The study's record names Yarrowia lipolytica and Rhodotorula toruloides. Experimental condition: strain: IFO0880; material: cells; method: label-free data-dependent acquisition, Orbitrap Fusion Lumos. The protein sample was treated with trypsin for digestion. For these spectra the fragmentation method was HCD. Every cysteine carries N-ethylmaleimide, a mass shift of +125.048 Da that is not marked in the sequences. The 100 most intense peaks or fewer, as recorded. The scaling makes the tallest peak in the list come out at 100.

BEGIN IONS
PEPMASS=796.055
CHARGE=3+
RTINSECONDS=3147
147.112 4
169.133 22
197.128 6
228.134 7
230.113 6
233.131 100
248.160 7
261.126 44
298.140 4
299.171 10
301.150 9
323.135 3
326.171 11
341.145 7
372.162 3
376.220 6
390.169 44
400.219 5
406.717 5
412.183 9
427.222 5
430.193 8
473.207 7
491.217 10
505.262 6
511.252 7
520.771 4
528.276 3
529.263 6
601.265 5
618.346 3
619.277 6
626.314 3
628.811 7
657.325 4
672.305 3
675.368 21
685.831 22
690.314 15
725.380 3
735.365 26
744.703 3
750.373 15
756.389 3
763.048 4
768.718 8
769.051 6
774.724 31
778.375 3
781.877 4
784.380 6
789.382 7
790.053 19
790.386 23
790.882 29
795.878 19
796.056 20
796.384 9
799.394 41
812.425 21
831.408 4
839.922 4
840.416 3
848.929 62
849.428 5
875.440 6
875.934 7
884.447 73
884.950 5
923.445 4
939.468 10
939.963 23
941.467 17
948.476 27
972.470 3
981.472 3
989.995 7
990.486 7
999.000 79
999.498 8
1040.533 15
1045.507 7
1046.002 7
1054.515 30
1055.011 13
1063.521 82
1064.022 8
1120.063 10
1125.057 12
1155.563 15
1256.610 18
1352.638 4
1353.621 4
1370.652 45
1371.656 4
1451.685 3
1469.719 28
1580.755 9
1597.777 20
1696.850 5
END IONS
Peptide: M(ox)IETQAVQVNTDVEHGLEQTK - 0.99
Mods: oxidation on M1
Formula: C99H164N28O38S
Calculated monoisotopic mass: 2385.1482 Da
Backbone bonds with an ion: 20 of 20
Precursor neutral mass: 2385.143 Da
Order taken from the database: none
Ion assignments: 147.112 y_1; 197.128 b_2-CH4SO; 228.134 int. VQ; 230.113 int. TQ; 233.131 a_2; 248.160 y_2; 261.126 b_2; 299.171 int. QAV; 301.150 int. TQA; 326.171 b_3-CH4SO; 372.162 b_3-H2O; 376.220 y_3; 390.169 b_3; 400.219 int. TQAV; 406.717 y_7 2+; 430.193 int. ETQA; 473.207 b_4-H2O; 491.217 b_4; 505.262 y_4; 520.771 y_9 2+; 601.265 b_5-H2O; 618.346 y_5; 619.277 b_5; 626.314 b_6-CH4SO; 628.811 y_11 2+; 672.305 b_6-H2O; 675.368 y_6; 685.831 y_12 2+; 690.314 b_6; 725.380 b_7-CH4SO; 735.365 y_13 2+; 774.724 parent-CH4SO 3+; 789.382 b_7; 790.053 parent-H2O 3+; 790.386 parent-H2O 3+ isotope; 790.882 y_14-NH3 2+; 796.056 parent 3+; 796.384 parent 3+ isotope; 799.394 y_14 2+; 812.425 y_7; 839.922 y_15-H2O 2+; 840.416 y_15-H2O 2+ isotope; 848.929 y_15 2+; 849.428 y_15 2+ isotope; 875.440 y_16-H2O 2+; 875.934 y_16-NH3 2+; 884.447 y_16 2+; 884.950 y_16 2+ isotope; 939.468 y_17-H2O 2+; 939.963 y_17-NH3 2+; 941.467 y_8; 948.476 y_17 2+; 989.995 y_18-H2O 2+; 999.000 y_18 2+; 999.498 y_18 2+ isotope; 1040.533 y_9; 1054.515 y_19-H2O 2+; 1055.011 y_19-H2O 2+ isotope; 1063.521 y_19 2+; 1064.022 y_19 2+ isotope; 1120.063 y_20 2+; 1155.563 y_10; 1256.610 y_11; 1352.638 y_12-H2O; 1353.621 y_12-NH3; 1370.652 y_12; 1371.656 y_12 isotope; 1469.719 y_13; 1580.755 y_14-NH3; 1597.777 y_14; 1696.850 y_15